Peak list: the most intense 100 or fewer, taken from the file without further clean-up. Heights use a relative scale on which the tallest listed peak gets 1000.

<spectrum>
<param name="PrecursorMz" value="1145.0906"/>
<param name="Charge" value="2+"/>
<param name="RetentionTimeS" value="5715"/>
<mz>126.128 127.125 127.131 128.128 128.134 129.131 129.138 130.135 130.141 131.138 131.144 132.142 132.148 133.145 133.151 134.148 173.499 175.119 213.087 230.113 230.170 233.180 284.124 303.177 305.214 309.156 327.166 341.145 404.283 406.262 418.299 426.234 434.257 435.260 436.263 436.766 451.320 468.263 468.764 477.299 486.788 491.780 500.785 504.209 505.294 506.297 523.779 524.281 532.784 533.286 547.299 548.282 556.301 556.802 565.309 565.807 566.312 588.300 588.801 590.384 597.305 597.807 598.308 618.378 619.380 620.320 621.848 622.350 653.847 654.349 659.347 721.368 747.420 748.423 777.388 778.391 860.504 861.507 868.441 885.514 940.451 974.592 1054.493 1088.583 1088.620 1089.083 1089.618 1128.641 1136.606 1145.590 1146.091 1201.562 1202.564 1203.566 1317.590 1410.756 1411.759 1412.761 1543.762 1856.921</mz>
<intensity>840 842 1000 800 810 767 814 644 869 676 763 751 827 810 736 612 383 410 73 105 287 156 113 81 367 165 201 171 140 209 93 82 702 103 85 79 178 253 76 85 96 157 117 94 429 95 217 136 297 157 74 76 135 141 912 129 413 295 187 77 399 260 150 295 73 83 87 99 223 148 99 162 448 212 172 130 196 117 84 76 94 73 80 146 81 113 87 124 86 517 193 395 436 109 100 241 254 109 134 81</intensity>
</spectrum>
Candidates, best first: {"[+304.2071]-EALELLDFNYPDQYVR": "99%"}
PTMs: a TMTpro tag on the N-terminus; Monoisotopic mass: 2288.1650 Da; Matched intensity: 69%; Cleavages seen: 11 of 15; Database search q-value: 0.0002; Taxon: Rattus norvegicus; Order not fixed by the main ion series: L6-D7, P11-D12, Q13-V15
Annotation:
126.128  tag reporter
127.125  tag reporter
127.131  tag reporter
128.128  tag reporter
128.134  tag reporter
129.131  tag reporter
129.138  tag reporter
130.135  tag reporter
130.141  tag reporter
131.138  tag reporter
131.144  tag reporter
132.142  tag reporter
132.148  tag reporter
133.145  tag reporter
133.151  tag reporter
134.148  tag reporter
175.119  y1
305.214  tag ion
341.145  int PDQ
406.262  a1
434.257  b1
435.260  b1 iso1
477.299  a2
504.209  int YPDQ
505.294  b2
506.297  b2 iso1
547.299  y4-H2O
548.282  y4-NH3
565.309  y4
566.312  y4 iso1
590.384  a3
618.378  b3
619.380  b3 iso1
747.420  b4
748.423  b4 iso1
777.388  y6
778.391  y6 iso1
860.504  b5
861.507  b5 iso1
940.451  y7
1054.493  y8
1088.620  b7
1089.618  b7 iso1
1201.562  y9
1202.564  y9 iso1
1203.566  y9 iso2

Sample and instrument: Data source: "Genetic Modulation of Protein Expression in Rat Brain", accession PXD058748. The sample was sourced from Rattus norvegicus. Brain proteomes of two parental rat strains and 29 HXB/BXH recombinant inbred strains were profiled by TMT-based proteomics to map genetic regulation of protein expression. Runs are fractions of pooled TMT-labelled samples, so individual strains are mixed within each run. Experimental condition: material: whole brain. Protein cleavage by trypsin. For these measurements the instrument was Orbitrap Fusion and fragmentation was done by HCD.